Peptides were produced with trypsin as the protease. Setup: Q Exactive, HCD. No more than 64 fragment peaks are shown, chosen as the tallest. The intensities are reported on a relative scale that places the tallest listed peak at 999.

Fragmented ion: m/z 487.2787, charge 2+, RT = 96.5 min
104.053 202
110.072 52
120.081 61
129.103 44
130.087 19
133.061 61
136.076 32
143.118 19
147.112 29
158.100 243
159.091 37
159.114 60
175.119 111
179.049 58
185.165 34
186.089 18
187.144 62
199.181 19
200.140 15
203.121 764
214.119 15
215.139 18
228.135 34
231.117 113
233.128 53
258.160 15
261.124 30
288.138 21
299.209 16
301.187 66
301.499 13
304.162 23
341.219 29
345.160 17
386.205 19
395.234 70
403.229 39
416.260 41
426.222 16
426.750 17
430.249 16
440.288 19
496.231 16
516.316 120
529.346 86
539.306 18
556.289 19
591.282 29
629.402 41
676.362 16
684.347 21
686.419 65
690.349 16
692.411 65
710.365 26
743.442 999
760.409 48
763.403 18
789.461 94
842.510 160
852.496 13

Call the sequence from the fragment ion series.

Given a precursor m/z of 487.2787 and a charge of 2+, the neutral mass equals 972.543 Da.

y ladder as read from the C-terminus, with water plus a proton (19.018) as the base:
y1 175.119: +156.101 = R
y2 304.162: +129.043 = E
y3 403.229: +99.067 = V
y4 516.316: +113.087 = L/I
y5 629.402: +113.086 = L/I
y6 686.419: +57.017 = G
y7 743.442: +57.023 = G
y8 842.510: +99.068 = V
The whole peptide (MH+) lies 131.04 above the last y ion, matching M

b fragments, read from the N-terminus, starting with one proton (1.007):
b2 231.117: +230.110 = a gap that fits E + T, or M + V (order open)
b3 288.138: +57.021 = G
b4 345.160: +57.022 = G

With a calculated mass of 972.543 Da, MVGGILVER is the matched peptide. Note that the steps do not separate L from I.

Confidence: 99%
What each peak is: 104.053 Imm-M, 175.119 y1, 203.121 a2, 214.119 internal VGG, 228.135 internal GGI, 231.117 b2, 288.138 b3, 304.162 y2, 341.219 internal GGIL, 345.160 b4, 386.205 y3-NH3, 403.229 y3, 516.316 y4, 629.402 y5, 686.419 y6, 743.442 y7, 842.510 y8